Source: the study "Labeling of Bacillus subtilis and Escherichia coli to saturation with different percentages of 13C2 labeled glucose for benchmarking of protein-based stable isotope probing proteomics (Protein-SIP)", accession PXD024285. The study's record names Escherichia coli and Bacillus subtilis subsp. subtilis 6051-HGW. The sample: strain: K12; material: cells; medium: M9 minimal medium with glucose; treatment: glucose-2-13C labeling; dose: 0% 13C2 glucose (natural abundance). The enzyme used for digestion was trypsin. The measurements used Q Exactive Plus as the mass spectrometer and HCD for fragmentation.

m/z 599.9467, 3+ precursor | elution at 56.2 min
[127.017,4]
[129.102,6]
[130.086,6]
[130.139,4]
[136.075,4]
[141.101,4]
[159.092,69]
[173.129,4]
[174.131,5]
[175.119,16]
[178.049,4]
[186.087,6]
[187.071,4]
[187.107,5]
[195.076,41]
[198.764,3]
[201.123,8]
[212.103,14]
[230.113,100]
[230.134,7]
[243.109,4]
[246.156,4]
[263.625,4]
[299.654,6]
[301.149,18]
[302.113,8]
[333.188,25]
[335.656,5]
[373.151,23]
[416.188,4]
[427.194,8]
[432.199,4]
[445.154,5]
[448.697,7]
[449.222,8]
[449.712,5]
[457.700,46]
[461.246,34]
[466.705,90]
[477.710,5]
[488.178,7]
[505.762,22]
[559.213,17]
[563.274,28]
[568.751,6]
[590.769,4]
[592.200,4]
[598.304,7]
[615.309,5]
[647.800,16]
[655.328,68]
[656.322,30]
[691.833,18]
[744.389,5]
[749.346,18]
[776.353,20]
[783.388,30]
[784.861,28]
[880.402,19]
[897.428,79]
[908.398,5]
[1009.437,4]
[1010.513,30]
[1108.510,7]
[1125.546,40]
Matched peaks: 159.092 imm(W), 175.119 y1, 186.087 QG internal, 187.071 AD internal, 212.103 b2-H2O, 230.113 b2, 243.109 NQ internal, 246.156 y2, 299.654 y5 2+, 301.149 b3, 302.113 WD internal, 333.188 y3, 373.151 DAW internal, 449.222 y8 2+, 461.246 y4, 488.178 DAWD internal, 505.762 y9 2+, 563.274 y10 2+, 598.304 y5, 647.800 y11-NH3 2+, 655.328 y6, 656.322 y11 2+, 691.833 y12 2+, 749.346 y13 2+, 776.353 y14-NH3 2+, 783.388 y7, 784.861 y14 2+, 880.402 y8-NH3, 897.428 y8, 1010.513 y9, 1108.510 y10-NH3, 1125.546 y10
Shortlist:
1) TQADAWDINQGHQSAR: almost certain, 99%
Modifications: none
Chemical formula: C74H112N26O27
Backbone bonds with an ion: 14 of 15
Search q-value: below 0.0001
Protein: Ferrienterobactin receptor (fepA, P05825)
Observed mass: 1796.818 Da